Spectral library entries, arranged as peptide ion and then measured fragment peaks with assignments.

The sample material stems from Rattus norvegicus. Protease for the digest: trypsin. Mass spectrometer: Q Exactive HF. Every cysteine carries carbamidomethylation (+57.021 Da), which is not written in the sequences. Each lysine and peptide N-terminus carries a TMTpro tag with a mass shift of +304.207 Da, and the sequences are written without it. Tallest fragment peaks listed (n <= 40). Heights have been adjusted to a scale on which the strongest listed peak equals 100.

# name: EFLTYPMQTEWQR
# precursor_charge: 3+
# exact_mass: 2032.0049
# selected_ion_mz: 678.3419
# m/z,RelativeIntensity,assignment
110.071,8,
120.081,16,immonium F
136.075,74,immonium Y
153.102,11,
175.119,11,y1
201.105,13,int(PM-CO)
229.100,6,int(PM)
230.170,18,
232.176,6,
233.180,14,
305.214,21,intact tag
323.225,6,
357.158,6,int(PMQ)
388.287,15,
434.256,20,b1
451.319,84,
452.282,29,
489.256,11,y3
537.371,8,
553.331,6,a2
565.364,100,
576.331,12,
581.325,38,b2
618.299,7,y4
650.456,6,
660.437,11,
661.420,22,
694.409,31,b3
719.346,23,y5
751.425,6,
777.446,51,b4-H2O
795.456,37,b4
829.394,7,y6-H2O
830.378,8,y6-NH3
847.405,31,y6
940.508,7,b5-H2O
958.522,9,b5
978.445,28,y7
1058.472,6,y8-NH3
1075.498,68,y8
END
Estimated probability: 99%

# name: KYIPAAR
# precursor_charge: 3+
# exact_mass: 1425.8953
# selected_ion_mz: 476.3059
# m/z,RelativeIntensity,assignment
110.071,35,
136.076,4,immonium Y
156.077,5,
158.092,4,y1-NH3
175.119,25,y1
230.170,7,
233.180,5,
305.214,9,intact tag
323.225,12,
397.219,7,y4-NH3
412.761,4,
414.246,12,y4
451.320,13,
690.392,10,y6
737.517,4,b1
853.526,4,
857.540,4,
900.580,12,b2
985.669,5,a3
1013.664,20,b3
1034.593,7,
1040.616,7,
1088.604,12,
1089.654,9,
1097.634,13,
1103.628,22,
1106.629,71,
1110.652,17,
1112.651,34,
1114.658,22,
1134.625,18,
1140.646,8,
1142.652,6,
1160.692,9,
1181.755,9,b5
1248.740,4,
1266.767,100,
1269.776,75,
1295.765,7,
1426.902,42,precursor
END
Estimated probability: 98%